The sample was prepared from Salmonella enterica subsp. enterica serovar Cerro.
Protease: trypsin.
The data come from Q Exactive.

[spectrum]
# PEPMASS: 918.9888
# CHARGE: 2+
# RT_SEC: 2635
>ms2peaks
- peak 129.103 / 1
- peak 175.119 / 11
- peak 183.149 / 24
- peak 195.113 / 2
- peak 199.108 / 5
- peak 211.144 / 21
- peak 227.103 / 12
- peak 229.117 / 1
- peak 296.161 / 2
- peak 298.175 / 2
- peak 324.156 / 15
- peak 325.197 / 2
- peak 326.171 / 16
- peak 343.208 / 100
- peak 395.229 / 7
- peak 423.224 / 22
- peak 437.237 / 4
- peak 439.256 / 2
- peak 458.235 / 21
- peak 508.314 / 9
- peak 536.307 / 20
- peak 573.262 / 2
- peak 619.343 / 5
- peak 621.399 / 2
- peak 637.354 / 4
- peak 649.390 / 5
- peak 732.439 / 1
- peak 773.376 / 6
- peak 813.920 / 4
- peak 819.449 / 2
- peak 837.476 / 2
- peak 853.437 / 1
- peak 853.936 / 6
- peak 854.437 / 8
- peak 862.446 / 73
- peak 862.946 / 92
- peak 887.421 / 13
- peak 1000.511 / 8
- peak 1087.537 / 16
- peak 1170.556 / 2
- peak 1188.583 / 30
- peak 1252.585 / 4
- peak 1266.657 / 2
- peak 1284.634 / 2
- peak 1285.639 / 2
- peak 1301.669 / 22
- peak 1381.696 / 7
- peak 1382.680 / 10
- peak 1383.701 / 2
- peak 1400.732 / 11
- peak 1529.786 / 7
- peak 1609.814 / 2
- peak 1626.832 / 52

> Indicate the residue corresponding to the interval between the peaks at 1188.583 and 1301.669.
Observed 113.086, residue mass 113.084, matched to leucine or isoleucine (L/I).

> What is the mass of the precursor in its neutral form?
1835.963 Da; that is (m/z − 1.00728) times 2.

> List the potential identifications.
IPPEVLTSLNSIDDPAR
Confidence: 0.99

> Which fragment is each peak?
175.12 [y1], 183.15 [a2], 195.11 [internal-PP], 199.11 [internal-PE-CO], 211.14 [b2], 227.10 [internal-PE], 229.12 [internal-EV], 324.16 [internal-PPE], 325.20 [y3-H2O], 326.17 [internal-PEV], 343.21 [y3], 423.22 [internal-PPEV], 437.24 [b4], 439.26 [internal-PEVL], 458.24 [y4], 508.31 [a5], 536.31 [b5], 573.26 [y5], 621.40 [a6], 637.35 [internal-PPEVLT], 649.39 [b6], 773.38 [y7], 813.92 [y15++], 837.48 [b8], 853.44 [y16-H2O++], 853.94 [y16-NH3++], 854.44 [y16-NH3++ isotope], 862.45 [y16++], 862.95 [y16++ isotope], 887.42 [y8], 1000.51 [y9], 1087.54 [y10], 1188.58 [y11], 1284.63 [y12-NH3], 1285.64 [y12-NH3 isotope], 1301.67 [y12], 1383.70 [y13-NH3], 1400.73 [y13], 1529.79 [y14], 1609.81 [y15-NH3], 1626.83 [y15]